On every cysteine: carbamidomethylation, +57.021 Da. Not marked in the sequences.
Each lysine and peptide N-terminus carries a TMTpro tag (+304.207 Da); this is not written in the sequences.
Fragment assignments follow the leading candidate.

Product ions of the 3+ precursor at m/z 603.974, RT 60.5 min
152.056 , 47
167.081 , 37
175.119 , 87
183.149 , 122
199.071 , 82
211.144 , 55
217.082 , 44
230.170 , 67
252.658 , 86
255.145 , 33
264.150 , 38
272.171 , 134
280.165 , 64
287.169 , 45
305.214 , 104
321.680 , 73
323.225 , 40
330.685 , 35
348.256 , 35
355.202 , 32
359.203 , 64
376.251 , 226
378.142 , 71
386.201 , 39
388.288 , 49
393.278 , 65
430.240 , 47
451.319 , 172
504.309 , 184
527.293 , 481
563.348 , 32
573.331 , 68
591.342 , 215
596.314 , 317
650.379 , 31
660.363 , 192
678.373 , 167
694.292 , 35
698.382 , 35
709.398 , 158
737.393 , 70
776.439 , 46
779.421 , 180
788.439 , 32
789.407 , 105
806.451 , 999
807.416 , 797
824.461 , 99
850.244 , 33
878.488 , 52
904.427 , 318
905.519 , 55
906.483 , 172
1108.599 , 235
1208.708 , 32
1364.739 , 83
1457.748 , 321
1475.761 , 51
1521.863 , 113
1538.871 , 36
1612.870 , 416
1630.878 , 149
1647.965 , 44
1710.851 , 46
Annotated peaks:
| m/z | ion |
|---|---|
| 175.119 | y1 +R |
| 272.171 | y2 +P |
| 359.203 | y3 +S |
| 430.240 | y4 +A |
| 527.293 | y5 +P |
| 264.150 | y5^2 |
| 694.292 | y6 +S(+79.97) |
| 904.427 | y8 +PL |
| 376.251 | b1 +A |
| 504.309 | b2 +Q |
| 591.342 | b3 +S |
| 678.373 | b4 +S |
| 807.416 | b5 +E |
| 906.483 | b6 +V |
| 255.145 | y2-NH3 |
| 596.314 | y6-H3PO4 |
| 709.398 | y7-H3PO4 |
| 355.202 | y7-H3PO4^2 |
| 806.451 | y8-H3PO4 |
| 905.519 | y9-H3PO4 |
| 573.331 | b3-H2O |
| 660.363 | b4-H2O |
| 789.407 | b5-H2O |
| 348.256 | a1 |
| 563.348 | a3 |
| 650.379 | a4 |
| 779.421 | a5 |
| 878.488 | a6 |
| 183.149 | internal PL-CO |
| 199.071 | internal SE-H2O |
| 211.144 | internal PL |
| 217.082 | internal SE |
| 378.142 | internal PLS(+79.97) |
| 305.214 | intact tag |
Candidates, best first: {"AQSSEVPLS(+79.97)PASPR": "99%"}
Molecular formula: C68[13C]7H126N19[15N]2O28P
Matched intensity: 68%
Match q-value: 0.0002
Organism: Mus musculus
Observed mass: 1808.900 Da
Stretches of unproven order: P7-L8

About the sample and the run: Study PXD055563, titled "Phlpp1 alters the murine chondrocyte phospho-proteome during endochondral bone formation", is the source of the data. The sample analysed here came from Mus musculus. Recorded for this sample: material: chondrocytes; extract: phosphopeptide enriched (Fe-NTA); fraction: 10. Enzyme: trypsin. Analysis was carried out on Orbitrap Fusion Lumos.